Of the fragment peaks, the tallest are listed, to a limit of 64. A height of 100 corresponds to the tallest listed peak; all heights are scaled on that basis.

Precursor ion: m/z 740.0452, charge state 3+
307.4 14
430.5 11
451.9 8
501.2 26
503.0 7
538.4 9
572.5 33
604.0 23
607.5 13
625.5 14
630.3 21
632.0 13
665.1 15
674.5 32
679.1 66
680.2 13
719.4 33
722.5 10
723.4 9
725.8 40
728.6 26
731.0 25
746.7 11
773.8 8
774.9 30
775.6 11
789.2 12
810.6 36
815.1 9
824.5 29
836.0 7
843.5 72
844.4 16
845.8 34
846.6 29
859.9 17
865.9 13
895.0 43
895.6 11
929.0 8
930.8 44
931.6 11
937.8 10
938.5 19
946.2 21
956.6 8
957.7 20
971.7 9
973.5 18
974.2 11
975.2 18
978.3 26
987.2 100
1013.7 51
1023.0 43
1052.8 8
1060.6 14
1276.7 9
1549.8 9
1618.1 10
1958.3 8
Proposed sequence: AASRPDLIT(ph)EAGLGDVAAALAR - 55%; or AAS(ph)RPDLITEAGLGDVAAALAR - 40%
These differ only in where the modification sits.
Measured neutral mass: 2217.114 Da
Assignments (best match):
mz,ion
430.5,y4+
501.2,y5+
503.0,b9++
572.5,y6+
607.5,y13++
632.0,b12++
725.8,b15-H3PO4++
810.6,b17-H3PO4++
815.1,b16-H2O++
824.5,b8+
843.5,y9+
844.4,y9+ M+1
845.8,b18-H3PO4++
895.0,b18++
930.8,b19++
938.5,y10-H2O+ or b20-H3PO4++
946.2,y19-H3PO4++
956.6,y10+
973.5,b21-H3PO4++
978.3,b20-H2O++
987.2,b20++
1013.7,y11+
1023.0,b21++

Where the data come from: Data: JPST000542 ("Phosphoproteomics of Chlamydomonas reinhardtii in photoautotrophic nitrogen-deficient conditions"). Sample conditions: organism: Chlamydomonas reinhardtii; material: cells; genotype: wild type; medium: photoautotrophic, nitrogen-deficient, air with 5% CO2. Protease: trypsin. These spectra were measured on LTQ Orbitrap. Fragment tolerance: 0.5 m/z.